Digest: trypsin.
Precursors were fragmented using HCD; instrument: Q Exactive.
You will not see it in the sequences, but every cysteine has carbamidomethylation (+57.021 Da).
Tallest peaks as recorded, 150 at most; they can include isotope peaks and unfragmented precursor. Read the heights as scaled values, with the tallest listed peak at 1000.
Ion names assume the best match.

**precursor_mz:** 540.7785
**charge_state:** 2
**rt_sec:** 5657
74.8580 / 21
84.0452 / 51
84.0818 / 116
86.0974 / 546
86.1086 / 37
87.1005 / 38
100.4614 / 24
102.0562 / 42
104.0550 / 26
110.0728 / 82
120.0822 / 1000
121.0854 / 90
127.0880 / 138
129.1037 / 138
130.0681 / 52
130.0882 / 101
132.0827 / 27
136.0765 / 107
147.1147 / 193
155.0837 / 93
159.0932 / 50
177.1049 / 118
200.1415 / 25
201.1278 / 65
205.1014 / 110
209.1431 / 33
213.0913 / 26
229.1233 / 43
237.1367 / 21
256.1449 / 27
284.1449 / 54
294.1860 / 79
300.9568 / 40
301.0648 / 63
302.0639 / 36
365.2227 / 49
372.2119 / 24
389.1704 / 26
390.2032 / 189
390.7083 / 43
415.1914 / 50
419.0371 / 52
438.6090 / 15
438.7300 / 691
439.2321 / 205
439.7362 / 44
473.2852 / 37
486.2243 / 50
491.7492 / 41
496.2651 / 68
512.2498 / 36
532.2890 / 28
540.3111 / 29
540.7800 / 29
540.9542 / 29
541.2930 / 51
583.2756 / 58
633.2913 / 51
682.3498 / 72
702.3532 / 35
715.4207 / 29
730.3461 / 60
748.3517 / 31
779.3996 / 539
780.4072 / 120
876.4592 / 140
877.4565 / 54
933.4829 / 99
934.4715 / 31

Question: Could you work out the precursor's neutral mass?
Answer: 1079.542 Da, where the mass equals 2 times (m/z − 1.00728).

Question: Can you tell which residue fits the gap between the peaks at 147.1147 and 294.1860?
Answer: The gap equals 147.0713 and corresponds to phenylalanine (F), which has a residue mass of 147.0684.

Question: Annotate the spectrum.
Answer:
147.1147	y1
294.1860	y2
365.2227	y3
496.2651	y4
682.3498	y5
779.3996	y6
390.2032	y6++
876.4592	y7
438.7300	y7++
933.4829	y8
205.1014	b2
129.1037	y1-H2O
130.0882	y1-NH3
284.1449	b3-H2O
177.1049	a2
540.7800	parent++
127.0880	internal GP-CO
155.0837	internal GP
389.1704	internal WMA
486.2243	internal PWMA
583.2756	internal PPWMA
633.2913	internal PWMAF
730.3461	internal PPWMAF
84.0818	imm(K-NH3)
104.0550	imm(M)
120.0822	imm(F)
159.0932	imm(W)
121.0854	imm(F) iso1
390.7083	y6++ iso1
439.2321	y7++ iso1
439.7362	y7++ iso2
780.4072	y6 iso1
877.4565	y7 iso1

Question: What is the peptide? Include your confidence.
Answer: FGPPWMAFK (confidence 0.99)

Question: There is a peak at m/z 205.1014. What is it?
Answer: m/z 205.1014 corresponds to b2, i.e. the first 2 residues (FG), charge 1+.

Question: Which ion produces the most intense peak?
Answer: m/z 120.0822 = imm(F); the immonium ion of phenylalanine.